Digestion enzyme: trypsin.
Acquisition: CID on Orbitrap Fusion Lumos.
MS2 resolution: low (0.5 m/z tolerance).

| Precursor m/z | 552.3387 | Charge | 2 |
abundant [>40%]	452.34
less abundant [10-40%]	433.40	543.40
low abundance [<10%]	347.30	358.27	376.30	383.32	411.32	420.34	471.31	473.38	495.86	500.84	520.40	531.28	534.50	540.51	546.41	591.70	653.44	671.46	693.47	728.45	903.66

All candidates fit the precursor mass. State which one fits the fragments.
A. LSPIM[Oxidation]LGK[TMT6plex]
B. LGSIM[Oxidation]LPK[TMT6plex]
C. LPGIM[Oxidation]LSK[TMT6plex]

Candidate A: LSPIM[Oxidation]LGK[TMT6plex]. Matching b and y ions: 11 for A, 4 for B and 3 for C.

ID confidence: confident, 99%
Assigned peaks:
452.34: y6 2+
543.40: precursor-H2O 2+
433.40: y2
671.46: b6
693.47: y4
546.41: y3
495.86: y7 2+
376.30: y1
728.45: b7
411.32: b4
653.44: b6-H2O